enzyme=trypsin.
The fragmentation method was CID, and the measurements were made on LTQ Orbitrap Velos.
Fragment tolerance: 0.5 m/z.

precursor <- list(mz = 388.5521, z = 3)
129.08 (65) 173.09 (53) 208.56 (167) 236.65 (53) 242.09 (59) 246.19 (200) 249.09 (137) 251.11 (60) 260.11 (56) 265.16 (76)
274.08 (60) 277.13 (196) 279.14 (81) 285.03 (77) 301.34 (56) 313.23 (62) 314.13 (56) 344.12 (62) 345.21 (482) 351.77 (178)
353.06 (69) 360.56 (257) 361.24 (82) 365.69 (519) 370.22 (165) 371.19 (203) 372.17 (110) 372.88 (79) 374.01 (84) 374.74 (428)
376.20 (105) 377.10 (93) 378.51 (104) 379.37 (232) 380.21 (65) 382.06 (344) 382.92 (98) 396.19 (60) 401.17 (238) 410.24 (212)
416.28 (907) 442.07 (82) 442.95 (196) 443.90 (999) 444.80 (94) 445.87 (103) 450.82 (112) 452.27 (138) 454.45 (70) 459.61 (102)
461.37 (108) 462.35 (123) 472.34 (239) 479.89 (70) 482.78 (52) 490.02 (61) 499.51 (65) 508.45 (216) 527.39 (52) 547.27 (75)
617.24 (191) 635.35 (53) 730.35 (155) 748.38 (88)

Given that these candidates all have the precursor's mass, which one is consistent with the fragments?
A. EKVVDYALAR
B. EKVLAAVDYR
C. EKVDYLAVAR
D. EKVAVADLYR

C, i.e. EKVDYLAVAR. Matching the b and y ions to the spectrum gives 3 for A, 2 for B, 14 for C and 3 for D.

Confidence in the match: 99%
Annotated peaks: 246.19 y2+ | 345.21 y3+ | 173.09 y3++ | 416.28 y4+ | 265.16 y5++ | 472.34 b4+ | 236.65 b4++ | 635.35 b5+ | 748.38 b6+ | 374.74 b6++ | 410.24 b7++ | 365.69 b6-H2O++ | 450.82 b8-H2O++